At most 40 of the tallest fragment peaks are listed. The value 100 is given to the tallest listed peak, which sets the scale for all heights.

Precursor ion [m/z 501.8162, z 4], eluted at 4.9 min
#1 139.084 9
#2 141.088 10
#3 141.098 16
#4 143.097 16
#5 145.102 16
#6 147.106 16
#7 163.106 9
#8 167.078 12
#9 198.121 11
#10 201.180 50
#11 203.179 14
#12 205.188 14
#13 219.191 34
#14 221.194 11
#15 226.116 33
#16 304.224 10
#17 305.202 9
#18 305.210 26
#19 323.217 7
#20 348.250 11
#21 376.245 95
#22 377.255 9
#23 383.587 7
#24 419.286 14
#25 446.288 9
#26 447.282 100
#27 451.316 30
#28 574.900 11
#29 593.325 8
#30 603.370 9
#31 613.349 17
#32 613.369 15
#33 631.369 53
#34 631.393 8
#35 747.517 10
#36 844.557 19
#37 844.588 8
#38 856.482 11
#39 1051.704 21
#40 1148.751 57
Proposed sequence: (itraq8)-AAPSPQPPAK(itraq8)K(itraq8)
Confidence in the match: 0.99
Calculated mass: 2003.2296 Da
Explained intensity: 58%
Cleavages seen: 6 of 10
Neutral mass: 2003.236 Da
Specificity: one end was not made by the enzyme
Fragment annotation:
#1 139.084 9 ?
#2 141.088 10 ?
#3 141.098 16 ?
#4 143.097 16 ?
#5 145.102 16 ?
#6 147.106 16 ?
#7 163.106 9 ?
#8 167.078 12 ?
#9 198.121 11 internal PQ-CO
#10 201.180 50 ?
#11 203.179 14 ?
#12 205.188 14 ?
#13 219.191 34 ?
#14 221.194 11 ?
#15 226.116 33 internal PQ
#16 304.224 10 ?
#17 305.202 9 ?
#18 305.210 26 tag ion
#19 323.217 7 ?
#20 348.250 11 a1
#21 376.245 95 b1
#22 377.255 9 ?
#23 383.587 7 y5 3+
#24 419.286 14 a2
#25 446.288 9 ?
#26 447.282 100 b2
#27 451.316 30 y1
#28 574.900 11 ?
#29 593.325 8 ?
#30 603.370 9 a4
#31 613.349 17 ?
#32 613.369 15 b4-H2O
#33 631.369 53 b4
#34 631.393 8 ?
#35 747.517 10 ?
#36 844.557 19 ?
#37 844.588 8 ?
#38 856.482 11 b6
#39 1051.704 21 y4
#40 1148.751 57 y5

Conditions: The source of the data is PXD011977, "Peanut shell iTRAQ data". Sample: Arachis hypogaea. Conditions of this sample: run type: fraction series; material: shell; extract: high-pH reversed-phase peptide fraction; itraq channels: mixed treatment conditions. Digest: trypsin. These spectra were measured on TripleTOF 5600.